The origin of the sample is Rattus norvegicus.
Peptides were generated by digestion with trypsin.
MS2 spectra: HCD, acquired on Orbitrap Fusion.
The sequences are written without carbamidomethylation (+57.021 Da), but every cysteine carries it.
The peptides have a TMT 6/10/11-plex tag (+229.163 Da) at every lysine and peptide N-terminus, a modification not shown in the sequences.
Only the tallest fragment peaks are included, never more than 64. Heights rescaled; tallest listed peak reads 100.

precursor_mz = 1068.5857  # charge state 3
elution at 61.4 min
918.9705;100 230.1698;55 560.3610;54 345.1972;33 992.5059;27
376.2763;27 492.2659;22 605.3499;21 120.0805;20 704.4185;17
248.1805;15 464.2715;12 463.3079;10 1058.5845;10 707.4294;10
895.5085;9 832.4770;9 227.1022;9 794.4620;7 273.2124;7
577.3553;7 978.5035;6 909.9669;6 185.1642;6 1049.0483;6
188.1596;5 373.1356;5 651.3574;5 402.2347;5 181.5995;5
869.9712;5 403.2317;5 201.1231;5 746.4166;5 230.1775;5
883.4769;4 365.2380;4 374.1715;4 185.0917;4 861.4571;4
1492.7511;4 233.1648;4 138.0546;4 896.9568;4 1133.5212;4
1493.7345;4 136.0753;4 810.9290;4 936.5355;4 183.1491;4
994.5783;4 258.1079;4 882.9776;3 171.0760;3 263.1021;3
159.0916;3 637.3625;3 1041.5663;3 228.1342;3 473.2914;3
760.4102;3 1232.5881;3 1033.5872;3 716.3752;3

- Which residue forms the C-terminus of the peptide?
  Lysine [K].

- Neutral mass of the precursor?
  Take the m/z, subtract 1.00728, multiply what remains by 3, and you get 3202.735 Da.

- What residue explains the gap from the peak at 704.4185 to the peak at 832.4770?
  The two peaks differ by 128.0585; this matches glutamine (Q), residue mass 128.0586.

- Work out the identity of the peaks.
  376.2763 = y1 +K; 463.3079 = y2 +S; 560.3610 = y3 +P; 707.4294 = y4 +F; 794.4620 = y5 +S; 895.5085 = y6 +T; 994.5783 = y7 +V; 345.1972 = b1 +D; 492.2659 = b2 +F; 605.3499 = b3 +I; 704.4185 = b4 +V; 832.4770 = b5 +Q; 651.3574 = b9++; 760.4102 = b11++ +FA; 810.9290 = b12++ +T; 861.4571 = b13++ +T; 918.9705 = b14++ +D; 992.5059 = b15++ +F; 1049.0483 = b16++ +I; 869.9712 = y14-NH3++; 1058.5845 = b7-NH3; 716.3752 = b10-NH3++; 909.9669 = b14-H2O++; 464.2715 = a2; 577.3553 = a3; 185.0917 = int. PS; 201.1231 = int. VT; 227.1022 = int. PE; 228.1342 = int. VQ; 263.1021 = int. DF; 374.1715 = int. PEF; 120.0805 = imm(F); 230.1698 = tag ion

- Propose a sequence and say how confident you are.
  DFIVQSRPEFATTDFILVTSFPSK [firm]

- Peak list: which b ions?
  b1, b2, b3, b4, b5, b9, b11, b12, b13, b14, b15 and b16.

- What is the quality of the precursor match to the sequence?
  Taking 1068.5846 as the calculated m/z, the error equals +1.0 ppm.

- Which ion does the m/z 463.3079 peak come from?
  mz=463.3079; ion=y2; description=the last 2 residues (SK), charge 1+

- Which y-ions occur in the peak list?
  y1, y2, y3, y4, y5, y6 and y7.